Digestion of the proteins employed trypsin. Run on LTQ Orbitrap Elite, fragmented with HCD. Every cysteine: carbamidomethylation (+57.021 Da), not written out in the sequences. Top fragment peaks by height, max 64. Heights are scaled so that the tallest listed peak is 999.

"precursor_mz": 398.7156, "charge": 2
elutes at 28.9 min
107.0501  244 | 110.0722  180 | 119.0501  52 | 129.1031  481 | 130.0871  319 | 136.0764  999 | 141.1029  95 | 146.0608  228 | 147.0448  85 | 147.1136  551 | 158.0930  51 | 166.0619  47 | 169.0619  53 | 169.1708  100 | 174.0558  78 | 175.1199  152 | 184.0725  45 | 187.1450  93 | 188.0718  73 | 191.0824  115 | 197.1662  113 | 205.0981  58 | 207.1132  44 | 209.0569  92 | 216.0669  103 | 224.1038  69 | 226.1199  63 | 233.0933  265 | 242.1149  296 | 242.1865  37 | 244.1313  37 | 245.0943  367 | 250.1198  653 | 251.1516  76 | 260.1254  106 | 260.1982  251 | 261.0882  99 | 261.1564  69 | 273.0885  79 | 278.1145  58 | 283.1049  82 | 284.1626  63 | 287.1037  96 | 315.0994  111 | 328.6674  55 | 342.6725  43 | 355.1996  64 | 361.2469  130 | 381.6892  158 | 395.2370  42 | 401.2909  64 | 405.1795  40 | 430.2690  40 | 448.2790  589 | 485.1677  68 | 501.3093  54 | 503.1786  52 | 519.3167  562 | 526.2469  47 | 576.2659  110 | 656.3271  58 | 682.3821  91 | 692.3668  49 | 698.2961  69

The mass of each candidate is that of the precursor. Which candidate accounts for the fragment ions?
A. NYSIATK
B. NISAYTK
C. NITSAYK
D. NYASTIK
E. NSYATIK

(D)
Counting the matched b and y ions gives 4 for A, 2 for B, 2 for C, 7 for D and 4 for E.

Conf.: firm, 99%
Peak identities:
y_1 +K	147.1136
y_2 +I	260.1982
y_3 +T	361.2469
y_4 +S	448.2790
y_5 +A	519.3167
y_6 +Y	682.3821
b_2 +NY	278.1145
y_1-H2O	129.1031
y_1-NH3	130.0871
y_2-H2O	242.1865
y_4-H2O	430.2690
y_5-H2O	501.3093
b_2-NH3	261.0882
a_2	250.1198
AST-H2O internal	242.1149
AST internal	260.1254
imm Y	136.0764